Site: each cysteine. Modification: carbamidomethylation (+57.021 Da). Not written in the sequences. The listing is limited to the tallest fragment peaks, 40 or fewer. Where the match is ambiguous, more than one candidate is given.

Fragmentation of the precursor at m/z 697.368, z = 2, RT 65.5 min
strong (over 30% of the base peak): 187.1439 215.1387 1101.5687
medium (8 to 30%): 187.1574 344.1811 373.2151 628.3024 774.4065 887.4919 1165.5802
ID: TLEYLKQEGGQK
Probability correct: 0.90
Could also be: none
Intensity explained: 87%
What each peak is: 187.14 a2; 215.14 b2; 344.18 b3; 628.30 y6-H2O; 774.41 y7; 887.49 y8; 1101.57 b10-H2O

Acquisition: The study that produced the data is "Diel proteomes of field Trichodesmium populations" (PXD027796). Field populations of the nitrogen-fixing cyanobacterium Trichodesmium were sampled over a diel cycle in the subtropical Atlantic to follow day-night oscillations of the proteome. Colonies were collected in biological triplicate at several time points, and the study asks how photosynthesis and nitrogen fixation can occur together during the day. Recorded for this sample: organism: Trichodesmium; material: colonies of mixed morphology; setting: open ocean surface, subtropical Atlantic; extract: SDS protein extract, tryptic digest. Proteins were digested with trypsin. The spectra were recorded on Q Exactive HF.